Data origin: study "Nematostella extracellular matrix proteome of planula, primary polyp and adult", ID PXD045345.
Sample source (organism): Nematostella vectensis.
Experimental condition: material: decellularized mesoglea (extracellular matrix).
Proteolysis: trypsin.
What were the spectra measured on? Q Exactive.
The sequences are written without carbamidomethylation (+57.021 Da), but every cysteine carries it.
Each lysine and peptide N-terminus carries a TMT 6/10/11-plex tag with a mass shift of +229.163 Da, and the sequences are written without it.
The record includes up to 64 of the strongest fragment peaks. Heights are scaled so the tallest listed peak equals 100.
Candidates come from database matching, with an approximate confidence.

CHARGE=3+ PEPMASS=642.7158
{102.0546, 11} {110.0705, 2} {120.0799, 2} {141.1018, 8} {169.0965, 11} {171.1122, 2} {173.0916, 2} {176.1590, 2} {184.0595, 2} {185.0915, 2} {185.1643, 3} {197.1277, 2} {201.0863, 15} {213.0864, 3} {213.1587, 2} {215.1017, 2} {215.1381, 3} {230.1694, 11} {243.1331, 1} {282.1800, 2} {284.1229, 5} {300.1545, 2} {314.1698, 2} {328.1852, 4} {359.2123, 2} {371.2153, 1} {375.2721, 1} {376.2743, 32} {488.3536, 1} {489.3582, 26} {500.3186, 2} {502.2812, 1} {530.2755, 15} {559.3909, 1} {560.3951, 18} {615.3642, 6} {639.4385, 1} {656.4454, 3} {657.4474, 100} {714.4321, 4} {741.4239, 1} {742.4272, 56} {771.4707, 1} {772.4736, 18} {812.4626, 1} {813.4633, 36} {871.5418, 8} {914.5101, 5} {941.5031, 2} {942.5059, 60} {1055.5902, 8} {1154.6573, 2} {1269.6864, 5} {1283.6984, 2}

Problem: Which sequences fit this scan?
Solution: {"EGNLVAEIVDPALK": "firm, 99%"}

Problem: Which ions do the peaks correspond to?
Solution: E immonium 102.0546; int. PA-CO 141.1018; int. PA 169.0965; int. VA 171.1122; int. AE-CO 173.0916; int. DP-CO 185.0915; int. LV-CO 185.1643; int. AE 201.0863; int. DP 213.0864; int. LV 213.1587; int. VD 215.1017; int. EI-CO 215.1381; tag ion 230.1694; int. EI 243.1331; int. PAL 282.1800; int. DPA 284.1229; int. VAE 300.1545; int. AEI 314.1698; int. IVD 328.1852; b1 359.2123; y1 376.2743; y2 489.3582; a3 502.2812; b3 530.2755; y3 560.3951; y4-H2O 639.4385; y4 657.4474; a5 714.4321; b5 742.4272; y5 772.4736; b6 813.4633; y6 871.5418; a7 914.5101; b7 942.5059; b8 1055.5902; b9 1154.6573; b10 1269.6864

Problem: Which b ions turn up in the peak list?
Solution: b1, b3, b5, b6, b7, b8, b9 and b10.